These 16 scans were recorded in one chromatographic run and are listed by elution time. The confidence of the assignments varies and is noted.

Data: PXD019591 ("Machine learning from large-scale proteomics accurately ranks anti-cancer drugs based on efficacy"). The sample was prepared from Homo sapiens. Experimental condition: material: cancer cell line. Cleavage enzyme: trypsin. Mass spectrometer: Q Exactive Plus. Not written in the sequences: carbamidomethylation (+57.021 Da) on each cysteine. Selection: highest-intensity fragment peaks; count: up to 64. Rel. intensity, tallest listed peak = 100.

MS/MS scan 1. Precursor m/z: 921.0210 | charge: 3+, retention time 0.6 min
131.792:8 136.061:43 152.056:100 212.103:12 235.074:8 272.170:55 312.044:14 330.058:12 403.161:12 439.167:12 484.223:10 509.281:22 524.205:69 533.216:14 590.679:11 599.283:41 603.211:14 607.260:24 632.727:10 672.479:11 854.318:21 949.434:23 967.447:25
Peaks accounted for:
y2	272.170
y3	439.167
y5	607.260
y7	854.318
y9²⁺	533.216
b2	235.074
y5-H3PO4	509.281
y9-H3PO4	967.447
y9-H3PO4²⁺	484.223
y9-H2O²⁺	524.205
b4-H3PO4	403.161
b6-H3PO4	599.283
int. PN	212.103
Hits:
1. SM(ox)VS(ph)PVPS(ph)PTGTIS(ph)VPNSCPAS(ph)PR | 50%
2. SM(ox)VS(ph)PVPS(ph)PTGT(ph)ISVPNSCPAS(ph)PR | 10%
3. SM(ox)VS(ph)PVPSPTGT(ph)IS(ph)VPNSCPAS(ph)PR | 5%
4. S(ph)M(ox)VSPVPS(ph)PTGTIS(ph)VPNSCPAS(ph)PR | 5%
5. none of these | 30%
Observed mass: 2760.041 Da

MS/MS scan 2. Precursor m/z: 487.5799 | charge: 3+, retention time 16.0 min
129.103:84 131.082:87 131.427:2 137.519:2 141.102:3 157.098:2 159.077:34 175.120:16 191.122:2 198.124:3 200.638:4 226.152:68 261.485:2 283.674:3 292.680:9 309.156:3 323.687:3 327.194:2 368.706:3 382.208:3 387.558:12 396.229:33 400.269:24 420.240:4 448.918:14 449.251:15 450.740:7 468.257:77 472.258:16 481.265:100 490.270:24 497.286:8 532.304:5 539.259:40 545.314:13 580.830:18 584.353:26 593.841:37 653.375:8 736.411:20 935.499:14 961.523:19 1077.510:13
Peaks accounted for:
y1	175.120
y3	400.269
y3²⁺	200.638
y5	584.353
y5²⁺	292.680
y9	1077.510
y9²⁺	539.259
b2	159.077
y5-H2O²⁺	283.674
y6-H3PO4	653.375
y6-H3PO4²⁺	327.194
y9-H3PO4²⁺	490.270
a2	131.082
Hits:
1. SAPKPQTS(ph)PSPKR | 70%
2. none of these | 30%
Observed mass: 1459.718 Da

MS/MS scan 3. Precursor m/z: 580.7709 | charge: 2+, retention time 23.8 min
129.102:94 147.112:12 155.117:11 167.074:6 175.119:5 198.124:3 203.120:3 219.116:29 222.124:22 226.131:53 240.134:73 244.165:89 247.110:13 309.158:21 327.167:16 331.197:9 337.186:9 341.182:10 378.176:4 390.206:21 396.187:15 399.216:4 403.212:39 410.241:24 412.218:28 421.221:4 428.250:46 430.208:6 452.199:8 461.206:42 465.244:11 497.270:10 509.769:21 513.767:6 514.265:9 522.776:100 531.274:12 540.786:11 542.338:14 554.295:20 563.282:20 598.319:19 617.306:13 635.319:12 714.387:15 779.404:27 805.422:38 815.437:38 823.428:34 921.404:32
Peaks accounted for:
y1	147.112
y2	244.165
y3	331.197
y9	921.404
y9²⁺	461.206
b3	240.134
y1-H2O	129.102
y9-H3PO4	823.428
y9-H3PO4²⁺	412.218
y9-H2O²⁺	452.199
b3-H2O	222.124
int. PAAP	337.186
Hits:
1. APAAPAPS(ph)SSPK | 30%
2. APAAPAPSS(ph)SPK | 10%
3. APAAPAPSSS(ph)PK | 5%
4. none of these | 55%
Observed mass: 1159.527 Da

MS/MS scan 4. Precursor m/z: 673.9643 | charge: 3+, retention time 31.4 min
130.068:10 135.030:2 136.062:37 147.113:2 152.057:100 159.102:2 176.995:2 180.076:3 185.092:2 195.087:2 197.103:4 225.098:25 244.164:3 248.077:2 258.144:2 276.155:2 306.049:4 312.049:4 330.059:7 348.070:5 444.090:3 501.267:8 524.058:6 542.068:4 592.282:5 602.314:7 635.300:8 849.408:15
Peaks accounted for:
y1	147.113
y2	276.155
y4	501.267
y5	602.314
b2	225.098
y2-H2O	258.144
y2-NH3²⁺	130.068
y15-H3PO4²⁺	849.408
a2	197.103
Hits:
1. HSPSTTWS(ph)PNKDTPQEK | 65%
2. HSPS(ph)TTWSPNKDTPQEK | 10%
3. HSPSTT(ph)WSPNKDTPQEK | 5%
4. none of these | 20%
Observed mass: 2018.871 Da

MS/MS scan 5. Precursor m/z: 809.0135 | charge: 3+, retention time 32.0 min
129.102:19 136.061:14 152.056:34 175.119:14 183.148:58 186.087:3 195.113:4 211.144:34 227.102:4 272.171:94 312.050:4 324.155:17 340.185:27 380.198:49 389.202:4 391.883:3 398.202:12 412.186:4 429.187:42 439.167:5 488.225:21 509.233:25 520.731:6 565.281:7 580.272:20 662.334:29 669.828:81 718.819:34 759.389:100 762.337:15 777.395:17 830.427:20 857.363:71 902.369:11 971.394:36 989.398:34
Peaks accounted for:
y1	175.119
y2	272.171
y3	439.167
y7	857.363
y7²⁺	429.187
y13²⁺	718.819
y14²⁺	762.337
y18²⁺	971.394
b2	211.144
b3	340.185
b9	902.369
b10	989.398
y5-H3PO4	565.281
y6-H3PO4	662.334
y7-H3PO4	759.389
y7-H3PO4²⁺	380.198
y8-H3PO4	830.427
y13-H3PO4²⁺	669.828
a2	183.148
int. GQ	186.087
int. PP	195.113
int. PE	227.102
int. PPE	324.155
int. PPEGQ	509.233
int. PPEGQA	580.272
Hits:
1. PLEGSSSEDSPPEGQAPPSHS(ph)PR | 95%
Observed mass: 2424.019 Da

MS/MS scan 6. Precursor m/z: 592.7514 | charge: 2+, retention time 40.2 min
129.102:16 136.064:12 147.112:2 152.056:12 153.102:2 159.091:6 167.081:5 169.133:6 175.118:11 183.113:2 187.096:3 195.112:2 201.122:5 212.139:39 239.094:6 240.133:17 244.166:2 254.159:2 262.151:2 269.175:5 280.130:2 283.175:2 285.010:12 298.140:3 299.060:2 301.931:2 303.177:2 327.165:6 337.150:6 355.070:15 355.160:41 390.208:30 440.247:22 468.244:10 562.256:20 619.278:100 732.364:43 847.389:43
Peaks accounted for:
y1	175.118
y3	303.177
y4	390.208
y6	562.256
y7	619.278
y8	732.364
y9	847.389
b3-H3PO4	240.133
b4-H3PO4	355.160
b5-H3PO4	468.244
Hits:
1. GS(ph)LDLGGDSAGR | 99%
Observed mass: 1183.488 Da

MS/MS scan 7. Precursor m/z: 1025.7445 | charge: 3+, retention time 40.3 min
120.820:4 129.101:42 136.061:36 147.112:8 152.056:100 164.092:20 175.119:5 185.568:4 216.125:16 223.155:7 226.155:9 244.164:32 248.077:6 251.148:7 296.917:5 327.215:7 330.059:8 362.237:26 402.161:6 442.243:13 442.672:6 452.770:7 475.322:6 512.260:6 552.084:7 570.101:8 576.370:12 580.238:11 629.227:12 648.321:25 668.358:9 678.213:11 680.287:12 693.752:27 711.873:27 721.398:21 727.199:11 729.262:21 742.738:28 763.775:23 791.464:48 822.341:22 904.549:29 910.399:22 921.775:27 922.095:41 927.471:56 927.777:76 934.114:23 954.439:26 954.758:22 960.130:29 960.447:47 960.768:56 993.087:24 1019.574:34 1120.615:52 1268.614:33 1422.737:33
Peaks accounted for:
y1	147.112
y3	362.237
y4	475.322
y5	576.370
y7	791.464
y8	904.549
y8²⁺	452.770
y9	1019.574
y10	1120.615
y12²⁺	668.358
y13	1422.737
y13²⁺	711.873
b3	327.215
b4	442.243
b11²⁺	727.199
y1-H2O	129.101
b6-H3PO4	648.321
b6-NH3	729.262
b11-H3PO4²⁺	678.213
b12-H3PO4²⁺	742.738
precursor-H3PO4³⁺	993.087
Hits:
1. GLRDS(ph)HS(ph)S(ph)EEDEASSQTDLSQTISKK | 95%
Observed mass: 3074.212 Da

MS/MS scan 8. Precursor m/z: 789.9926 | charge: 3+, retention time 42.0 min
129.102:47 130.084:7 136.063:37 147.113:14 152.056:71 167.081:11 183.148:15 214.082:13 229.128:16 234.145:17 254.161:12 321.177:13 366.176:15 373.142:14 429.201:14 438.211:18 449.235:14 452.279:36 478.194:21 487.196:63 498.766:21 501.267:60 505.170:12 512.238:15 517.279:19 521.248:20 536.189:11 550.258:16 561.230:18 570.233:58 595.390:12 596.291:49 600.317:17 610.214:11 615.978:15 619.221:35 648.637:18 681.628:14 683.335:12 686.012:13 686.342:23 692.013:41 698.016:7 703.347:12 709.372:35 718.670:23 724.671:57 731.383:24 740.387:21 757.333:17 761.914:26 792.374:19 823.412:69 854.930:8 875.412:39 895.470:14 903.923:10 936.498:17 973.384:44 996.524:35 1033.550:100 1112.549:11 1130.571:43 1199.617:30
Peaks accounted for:
y1	147.113
y2	234.145
y3	321.177
y6	596.291
y7	709.372
y8	823.412
y9	936.498
y10	1033.550
y10²⁺	517.279
b3	366.176
b8²⁺	536.189
y1-H2O	129.102
y12-H3PO4	1199.617
y12-H3PO4²⁺	600.317
b7-H3PO4	792.374
b8-H3PO4	973.384
b8-H3PO4²⁺	487.196
b10-H3PO4²⁺	619.221
precursor-H3PO4³⁺	757.333
Hits:
1. LDHS(ph)RSNT(ph)PS(ph)PLNLSSTSSK | 50%
2. LDHSRS(ph)NT(ph)PS(ph)PLNLSSTSSK | 45%
Observed mass: 2366.956 Da

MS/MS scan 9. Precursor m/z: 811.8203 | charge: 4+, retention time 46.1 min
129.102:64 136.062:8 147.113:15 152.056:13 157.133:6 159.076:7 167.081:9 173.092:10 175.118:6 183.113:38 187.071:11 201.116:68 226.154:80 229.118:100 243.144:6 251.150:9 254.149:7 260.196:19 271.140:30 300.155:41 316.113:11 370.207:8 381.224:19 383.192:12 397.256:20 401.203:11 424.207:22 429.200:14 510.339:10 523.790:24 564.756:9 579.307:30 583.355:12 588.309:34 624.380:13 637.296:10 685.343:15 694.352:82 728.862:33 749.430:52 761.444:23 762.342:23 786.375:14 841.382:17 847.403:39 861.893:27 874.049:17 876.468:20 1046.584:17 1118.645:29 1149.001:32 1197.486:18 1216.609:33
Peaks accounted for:
y1	147.113
y2	260.196
y3	397.256
y4	510.339
y5	624.380
y6	761.444
y6²⁺	381.224
y7	876.468
y9²⁺	523.790
y10²⁺	588.309
y12²⁺	694.352
b2	229.118
b3	300.155
b4	429.200
y1-H2O	129.102
y10-H2O²⁺	579.307
y12-H2O²⁺	685.343
y13-H3PO4²⁺	728.862
y14-H3PO4²⁺	786.375
a4	401.203
int. DA-CO	159.076
int. DA	187.071
int. PK	226.154
int. IH	251.150
int. DAE	316.113
Hits:
1. LDAEPKPCS(ph)DTNS(ph)DS(ph)PDEGLDHNIHIK | 50%
2. LDAEPKPCS(ph)DT(ph)NSDS(ph)PDEGLDHNIHIK | 25%
3. LDAEPKPCSDT(ph)NS(ph)DS(ph)PDEGLDHNIHIK | 20%
Observed mass: 3243.252 Da

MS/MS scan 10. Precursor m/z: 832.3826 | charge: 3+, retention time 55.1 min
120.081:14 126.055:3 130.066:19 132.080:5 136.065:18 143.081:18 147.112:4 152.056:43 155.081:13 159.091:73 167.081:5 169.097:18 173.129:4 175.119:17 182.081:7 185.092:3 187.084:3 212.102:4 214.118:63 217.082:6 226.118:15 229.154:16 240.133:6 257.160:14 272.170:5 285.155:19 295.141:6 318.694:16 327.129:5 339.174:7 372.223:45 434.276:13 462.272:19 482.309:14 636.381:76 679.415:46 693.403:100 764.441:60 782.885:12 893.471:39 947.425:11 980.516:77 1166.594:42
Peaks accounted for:
y2	229.154
y4	482.309
y6	636.381
y6²⁺	318.694
y7	693.403
y8	764.441
y10	980.516
y11	1166.594
b2	143.081
b3	214.118
b4	285.155
a4	257.160
int. PG	155.081
int. PS-H2O	167.081
int. AP	169.097
int. PS	185.092
int. PGG	212.102
int. SE	217.082
int. APG	226.118
int. AAP	240.133
int. PGGD	327.129
imm W	159.091
Hits:
1. AAAAPGAS(ph)PSPGGDAAWSEAGPGPRPL | 60%
2. AAAAPGASPS(ph)PGGDAAWSEAGPGPRPL | 30%
Observed mass: 2494.126 Da

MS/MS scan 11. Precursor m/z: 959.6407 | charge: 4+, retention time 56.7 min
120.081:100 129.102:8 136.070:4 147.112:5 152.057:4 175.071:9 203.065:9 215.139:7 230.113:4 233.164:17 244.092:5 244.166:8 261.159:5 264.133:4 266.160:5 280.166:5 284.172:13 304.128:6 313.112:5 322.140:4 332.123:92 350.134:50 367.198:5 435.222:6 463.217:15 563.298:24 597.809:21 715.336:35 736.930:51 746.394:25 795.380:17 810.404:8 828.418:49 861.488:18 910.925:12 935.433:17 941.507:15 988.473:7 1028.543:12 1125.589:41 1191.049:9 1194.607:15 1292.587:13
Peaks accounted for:
y1	147.112
y2	284.172
y6	715.336
y7	828.418
y8	941.507
y9	1028.543
y10	1125.589
y10²⁺	563.298
y11	1292.587
y14²⁺	795.380
b2	203.065
b3	350.134
b4	463.217
y1-H2O	129.102
y2-H2O	266.160
y7-H2O	810.404
y11-H3PO4	1194.607
y11-H3PO4²⁺	597.809
y14-H3PO4²⁺	746.394
y17-H3PO4²⁺	935.433
b3-H2O	332.123
a2	175.071
a3	322.140
a4	435.222
int. FI-CO	233.164
int. EN	244.092
int. FI	261.159
imm F	120.081
Hits:
1. DSFIENS(ph)SSNCTSGSSKPNS(ph)PSIS(ph)PSILSNTEHK | 40%
2. DSFIENSS(ph)SNCTSGSSKPNS(ph)PSIS(ph)PSILSNTEHK | 35%
3. none of these | 25%
Observed mass: 3834.534 Da

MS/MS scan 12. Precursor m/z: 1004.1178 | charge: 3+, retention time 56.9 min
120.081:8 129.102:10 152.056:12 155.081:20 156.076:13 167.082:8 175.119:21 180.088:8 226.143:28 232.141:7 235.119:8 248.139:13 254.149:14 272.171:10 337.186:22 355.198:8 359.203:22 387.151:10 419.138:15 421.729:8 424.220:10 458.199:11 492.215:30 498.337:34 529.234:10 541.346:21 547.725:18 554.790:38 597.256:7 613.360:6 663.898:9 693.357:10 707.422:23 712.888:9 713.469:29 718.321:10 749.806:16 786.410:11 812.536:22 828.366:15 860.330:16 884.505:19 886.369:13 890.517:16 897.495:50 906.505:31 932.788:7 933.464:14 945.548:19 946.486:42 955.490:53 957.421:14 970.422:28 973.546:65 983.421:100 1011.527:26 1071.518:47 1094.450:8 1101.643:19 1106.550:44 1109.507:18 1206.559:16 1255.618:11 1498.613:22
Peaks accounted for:
y1	156.076
y4	458.199
y5	529.234
y8	886.369
y9	983.421
y9²⁺	492.215
y14	1498.613
y14²⁺	749.806
y19²⁺	970.422
b9	1071.518
y10-H2O	1094.450
y10-H2O²⁺	547.725
b9-H3PO4	973.546
int. PGV	254.149
int. PGVT	355.198
int. PSSD	387.151
int. SSDE	419.138
Hits:
1. T(ph)PPRDLPTIPGVTSPSSDEPPMEASQSH | 85%
2. TPPRDLPT(ph)IPGVTSPSSDEPPMEASQSH | 5%
Observed mass: 3009.332 Da

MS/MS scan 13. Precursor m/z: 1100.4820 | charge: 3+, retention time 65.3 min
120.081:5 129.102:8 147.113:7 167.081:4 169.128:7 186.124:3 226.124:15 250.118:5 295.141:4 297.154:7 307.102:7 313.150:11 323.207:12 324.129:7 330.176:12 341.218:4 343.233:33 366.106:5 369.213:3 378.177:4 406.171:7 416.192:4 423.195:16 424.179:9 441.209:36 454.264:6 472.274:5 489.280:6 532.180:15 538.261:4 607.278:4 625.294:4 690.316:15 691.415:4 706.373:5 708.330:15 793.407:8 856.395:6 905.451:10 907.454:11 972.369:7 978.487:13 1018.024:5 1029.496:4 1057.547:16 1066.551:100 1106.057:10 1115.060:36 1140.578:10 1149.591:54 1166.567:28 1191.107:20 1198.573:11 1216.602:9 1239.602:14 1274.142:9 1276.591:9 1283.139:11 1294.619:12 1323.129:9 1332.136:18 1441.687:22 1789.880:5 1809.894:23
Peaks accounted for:
y1	147.113
y3	343.233
y4	472.274
y6	706.373
y7	793.407
y8	907.454
y9	978.487
y11	1166.567
y12	1294.619
y13	1441.687
y17	1809.894
y17²⁺	905.451
y19²⁺	1018.024
y20²⁺	1066.551
y22²⁺	1198.573
y1-H2O	129.102
y4-H2O	454.264
y20-H2O²⁺	1057.547
y22-H3PO4²⁺	1149.591
y25-H3PO4²⁺	1332.136
b4-H3PO4	313.150
b5-H3PO4	441.209
b6-H3PO4	538.261
b7-H3PO4	625.294
int. PPK	323.207
int. PST(ph)	366.106
int. PTGI	369.213
imm F	120.081
Hits:
1. GSVS(ph)QPST(ph)PS(ph)PPKPTGIFQTSANSSFEPVK | 60%
2. GS(ph)VSQPST(ph)PS(ph)PPKPTGIFQTSANSSFEPVK | 25%
3. GSVS(ph)QPS(ph)TPS(ph)PPKPTGIFQTSANSSFEPVK | 10%
Observed mass: 3298.424 Da

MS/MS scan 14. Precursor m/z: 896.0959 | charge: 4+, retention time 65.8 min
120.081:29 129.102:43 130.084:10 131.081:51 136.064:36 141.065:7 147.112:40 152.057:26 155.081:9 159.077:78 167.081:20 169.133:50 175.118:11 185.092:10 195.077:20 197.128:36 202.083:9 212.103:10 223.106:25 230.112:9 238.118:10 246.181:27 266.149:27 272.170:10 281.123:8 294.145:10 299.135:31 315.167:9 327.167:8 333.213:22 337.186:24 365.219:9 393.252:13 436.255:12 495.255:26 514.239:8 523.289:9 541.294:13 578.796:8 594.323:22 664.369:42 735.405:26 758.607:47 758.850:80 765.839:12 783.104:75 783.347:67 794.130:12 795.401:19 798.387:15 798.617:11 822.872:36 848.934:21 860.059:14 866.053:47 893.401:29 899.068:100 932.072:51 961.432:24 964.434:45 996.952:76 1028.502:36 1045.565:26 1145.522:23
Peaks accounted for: no ion series assigned
Hits: none found
Observed mass: 3580.354 Da

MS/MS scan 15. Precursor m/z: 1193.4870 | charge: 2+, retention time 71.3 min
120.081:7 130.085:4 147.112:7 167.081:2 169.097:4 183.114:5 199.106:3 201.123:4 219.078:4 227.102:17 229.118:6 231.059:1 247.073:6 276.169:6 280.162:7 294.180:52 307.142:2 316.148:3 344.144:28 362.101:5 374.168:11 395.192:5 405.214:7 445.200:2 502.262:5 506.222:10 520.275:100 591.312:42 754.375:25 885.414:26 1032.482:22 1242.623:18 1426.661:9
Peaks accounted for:
y1	147.112
y2	294.180
y4	520.275
y5	591.312
y6	754.375
y7	885.414
y8	1032.482
y10	1242.623
b2	229.118
b3	344.144
y1-NH3	130.085
y2-H2O	276.169
y3-H2O	405.214
y4-H2O	502.262
y12-H3PO4	1426.661
a2	201.123
a3	316.148
int. AP	169.097
int. PE-CO	199.106
int. DM-CO	219.078
int. PE	227.102
int. DD	231.059
int. DM	247.073
int. DDM	362.101
int. PEF	374.168
imm F	120.081
Hits:
1. LDDMDGSQDS(ph)PIFMYAPEFK | 95%
Observed mass: 2384.959 Da

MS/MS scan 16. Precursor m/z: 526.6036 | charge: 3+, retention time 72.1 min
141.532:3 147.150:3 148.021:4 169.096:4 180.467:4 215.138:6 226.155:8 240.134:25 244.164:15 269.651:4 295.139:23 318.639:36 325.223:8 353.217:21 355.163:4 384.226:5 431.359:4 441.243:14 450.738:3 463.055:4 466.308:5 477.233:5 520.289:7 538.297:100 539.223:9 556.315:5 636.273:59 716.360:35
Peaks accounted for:
y2	244.164
y5	539.223
y6	636.273
y6²⁺	318.639
b2	215.138
b4	477.233
b7	716.360
y2-H2O	226.155
y4-H3PO4	384.226
y5-H3PO4	441.243
y6-H3PO4	538.297
y6-H3PO4²⁺	269.651
int. PA	169.096
int. PAA	240.134
int. PAAL	353.217
int. DPAA	355.163
Hits:
1. LTFDPAALLPGAS(ph)PK | 99%
Observed mass: 1576.789 Da